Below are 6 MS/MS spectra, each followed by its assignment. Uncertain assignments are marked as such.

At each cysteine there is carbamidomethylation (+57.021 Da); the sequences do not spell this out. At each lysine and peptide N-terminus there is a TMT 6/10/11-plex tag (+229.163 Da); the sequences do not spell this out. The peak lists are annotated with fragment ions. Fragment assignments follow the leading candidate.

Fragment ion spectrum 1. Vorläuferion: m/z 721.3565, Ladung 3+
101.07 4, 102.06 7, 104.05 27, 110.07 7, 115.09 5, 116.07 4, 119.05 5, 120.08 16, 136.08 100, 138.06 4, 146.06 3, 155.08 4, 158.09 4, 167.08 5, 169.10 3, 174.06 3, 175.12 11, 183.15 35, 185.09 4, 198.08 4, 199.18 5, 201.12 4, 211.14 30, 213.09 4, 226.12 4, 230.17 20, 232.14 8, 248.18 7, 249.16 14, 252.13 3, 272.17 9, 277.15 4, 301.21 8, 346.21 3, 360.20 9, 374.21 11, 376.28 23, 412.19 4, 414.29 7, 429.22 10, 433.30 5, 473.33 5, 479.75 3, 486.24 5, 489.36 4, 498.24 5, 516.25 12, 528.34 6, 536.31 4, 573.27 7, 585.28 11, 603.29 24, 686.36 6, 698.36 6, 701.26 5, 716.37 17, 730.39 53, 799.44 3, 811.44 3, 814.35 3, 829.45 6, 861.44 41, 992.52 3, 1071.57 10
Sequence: no confident match

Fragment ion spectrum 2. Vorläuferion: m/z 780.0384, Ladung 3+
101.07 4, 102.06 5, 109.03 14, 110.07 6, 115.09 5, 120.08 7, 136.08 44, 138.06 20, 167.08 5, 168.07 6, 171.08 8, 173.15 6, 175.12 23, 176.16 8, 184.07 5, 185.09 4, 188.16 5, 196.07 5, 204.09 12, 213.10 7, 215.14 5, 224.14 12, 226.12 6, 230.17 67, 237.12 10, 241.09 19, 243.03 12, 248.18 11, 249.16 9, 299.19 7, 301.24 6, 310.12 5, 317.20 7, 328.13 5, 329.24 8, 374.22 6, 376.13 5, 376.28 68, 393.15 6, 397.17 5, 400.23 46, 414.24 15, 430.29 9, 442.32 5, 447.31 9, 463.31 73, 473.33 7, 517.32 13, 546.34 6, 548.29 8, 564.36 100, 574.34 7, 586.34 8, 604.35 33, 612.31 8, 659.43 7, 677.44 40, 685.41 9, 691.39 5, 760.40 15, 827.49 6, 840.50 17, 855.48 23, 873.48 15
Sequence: no reliable match

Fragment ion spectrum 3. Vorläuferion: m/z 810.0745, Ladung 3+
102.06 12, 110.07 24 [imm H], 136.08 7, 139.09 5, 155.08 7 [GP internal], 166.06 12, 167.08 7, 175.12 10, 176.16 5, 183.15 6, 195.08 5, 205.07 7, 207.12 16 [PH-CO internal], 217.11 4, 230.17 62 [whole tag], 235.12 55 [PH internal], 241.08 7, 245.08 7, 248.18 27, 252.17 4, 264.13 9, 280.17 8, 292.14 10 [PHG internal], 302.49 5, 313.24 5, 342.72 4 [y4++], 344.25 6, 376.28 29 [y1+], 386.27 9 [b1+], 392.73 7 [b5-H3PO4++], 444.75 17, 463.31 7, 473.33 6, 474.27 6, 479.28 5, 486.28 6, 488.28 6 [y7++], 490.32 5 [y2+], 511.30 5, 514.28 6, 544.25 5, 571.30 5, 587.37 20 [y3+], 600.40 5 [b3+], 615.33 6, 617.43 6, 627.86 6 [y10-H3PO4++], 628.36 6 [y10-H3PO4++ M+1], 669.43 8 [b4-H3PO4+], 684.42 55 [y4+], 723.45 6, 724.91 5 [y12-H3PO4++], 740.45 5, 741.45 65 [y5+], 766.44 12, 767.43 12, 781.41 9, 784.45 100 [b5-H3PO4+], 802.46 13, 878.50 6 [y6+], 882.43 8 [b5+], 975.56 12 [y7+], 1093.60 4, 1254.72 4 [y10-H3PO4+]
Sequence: RTLS(+79.97)DPPS(+79.97)PLPHGPPNK
Confidence in the match: 90%
Other candidates: RT(+79.97)LSDPPS(+79.97)PLPHGPPNK, 5%
The peaks do not settle the modification site.
Order not shown by the fragments: T2-L3, S4-D5, P6-L10

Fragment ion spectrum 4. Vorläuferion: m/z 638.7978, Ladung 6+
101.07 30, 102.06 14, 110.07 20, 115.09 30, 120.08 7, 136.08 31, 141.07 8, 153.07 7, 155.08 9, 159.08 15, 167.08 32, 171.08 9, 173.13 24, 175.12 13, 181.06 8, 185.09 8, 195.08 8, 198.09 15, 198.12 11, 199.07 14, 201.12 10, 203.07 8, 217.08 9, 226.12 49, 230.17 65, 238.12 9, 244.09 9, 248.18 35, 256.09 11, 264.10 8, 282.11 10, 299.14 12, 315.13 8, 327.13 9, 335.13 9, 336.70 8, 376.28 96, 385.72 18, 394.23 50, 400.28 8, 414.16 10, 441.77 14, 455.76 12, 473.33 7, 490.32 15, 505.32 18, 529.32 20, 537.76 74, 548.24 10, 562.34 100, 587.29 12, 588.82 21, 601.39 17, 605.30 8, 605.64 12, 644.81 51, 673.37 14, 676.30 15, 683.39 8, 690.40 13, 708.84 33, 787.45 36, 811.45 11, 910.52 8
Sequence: not identified

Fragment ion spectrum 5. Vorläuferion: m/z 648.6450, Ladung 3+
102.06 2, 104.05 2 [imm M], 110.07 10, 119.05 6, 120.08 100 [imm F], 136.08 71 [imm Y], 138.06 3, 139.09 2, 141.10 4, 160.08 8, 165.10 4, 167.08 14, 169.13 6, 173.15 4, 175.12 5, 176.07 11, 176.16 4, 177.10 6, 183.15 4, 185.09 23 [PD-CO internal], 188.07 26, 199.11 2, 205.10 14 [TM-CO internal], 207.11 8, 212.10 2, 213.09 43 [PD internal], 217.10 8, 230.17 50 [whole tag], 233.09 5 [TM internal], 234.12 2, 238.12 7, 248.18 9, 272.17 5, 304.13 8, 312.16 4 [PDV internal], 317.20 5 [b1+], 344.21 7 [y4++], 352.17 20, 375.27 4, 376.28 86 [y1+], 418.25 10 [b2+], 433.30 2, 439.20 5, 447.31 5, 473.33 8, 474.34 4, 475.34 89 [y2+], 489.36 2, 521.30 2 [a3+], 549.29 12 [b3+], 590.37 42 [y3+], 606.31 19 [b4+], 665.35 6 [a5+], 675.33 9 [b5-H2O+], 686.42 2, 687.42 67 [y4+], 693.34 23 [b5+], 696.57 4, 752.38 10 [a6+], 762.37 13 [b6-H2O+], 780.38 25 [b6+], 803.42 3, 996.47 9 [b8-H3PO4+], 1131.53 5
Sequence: STMGSSFS(+79.97)YPDVK
Confidence in the match: 90%
Other candidates: none in contention
Order not shown by the fragments: F7-Y9

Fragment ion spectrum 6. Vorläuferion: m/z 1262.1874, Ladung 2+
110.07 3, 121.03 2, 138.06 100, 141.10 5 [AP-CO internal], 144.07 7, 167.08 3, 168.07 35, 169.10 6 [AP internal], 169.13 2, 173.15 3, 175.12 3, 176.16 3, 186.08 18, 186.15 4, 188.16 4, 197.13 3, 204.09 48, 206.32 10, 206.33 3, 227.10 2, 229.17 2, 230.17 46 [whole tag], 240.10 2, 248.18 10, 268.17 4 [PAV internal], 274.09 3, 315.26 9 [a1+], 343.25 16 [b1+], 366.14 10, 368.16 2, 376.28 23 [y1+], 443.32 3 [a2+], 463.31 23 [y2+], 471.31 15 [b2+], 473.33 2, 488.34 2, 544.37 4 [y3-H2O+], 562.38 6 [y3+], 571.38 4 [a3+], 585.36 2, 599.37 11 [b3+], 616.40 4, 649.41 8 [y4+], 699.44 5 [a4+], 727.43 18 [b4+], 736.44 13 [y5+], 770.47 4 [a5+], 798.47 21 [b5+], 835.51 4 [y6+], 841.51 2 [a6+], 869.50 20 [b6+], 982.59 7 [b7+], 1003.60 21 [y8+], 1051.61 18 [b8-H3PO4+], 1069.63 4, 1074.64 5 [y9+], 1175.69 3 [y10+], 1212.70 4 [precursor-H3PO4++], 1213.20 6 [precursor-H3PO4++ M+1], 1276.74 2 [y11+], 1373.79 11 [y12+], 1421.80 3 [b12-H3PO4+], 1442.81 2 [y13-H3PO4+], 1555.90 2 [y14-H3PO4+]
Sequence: LQQQAALS(+79.97)PTTAPAVSSVSK at M+1
Confidence in the match: 98%
Other candidates: none in contention
Order not shown by the fragments: P13-A14

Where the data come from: Organism: Homo sapiens. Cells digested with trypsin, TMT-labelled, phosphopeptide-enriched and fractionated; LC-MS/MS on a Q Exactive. Spectrometer: Q Exactive.